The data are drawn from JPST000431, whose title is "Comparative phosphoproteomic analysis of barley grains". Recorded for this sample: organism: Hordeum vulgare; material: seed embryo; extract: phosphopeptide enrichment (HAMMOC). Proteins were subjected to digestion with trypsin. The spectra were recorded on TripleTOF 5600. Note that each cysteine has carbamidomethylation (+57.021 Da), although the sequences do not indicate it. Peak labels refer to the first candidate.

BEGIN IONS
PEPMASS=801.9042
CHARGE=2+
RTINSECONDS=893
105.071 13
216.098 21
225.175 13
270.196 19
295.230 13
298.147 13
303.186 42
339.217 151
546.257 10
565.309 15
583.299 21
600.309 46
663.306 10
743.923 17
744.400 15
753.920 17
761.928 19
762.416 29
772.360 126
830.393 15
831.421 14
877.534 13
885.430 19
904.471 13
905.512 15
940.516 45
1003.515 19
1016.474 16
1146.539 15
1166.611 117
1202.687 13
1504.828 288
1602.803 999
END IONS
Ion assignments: 1602.803 precursor, 339.217 b3-H3PO4, 1166.611 y12, 600.309 y6, 940.516 y10, 1003.515 b9, 270.196 b2, 565.309 b5-H3PO4, 905.512 b9-H3PO4
Peptide call: RLS[+79.9663]PEGALVPAEAGR 90%
Calculated mass: 1601.7927 Da
Matched intensity: 65%
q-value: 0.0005
Observed mass: 1601.794 Da
Order taken from the database: R1-L2, P4-E5, G6-V9, P10-R15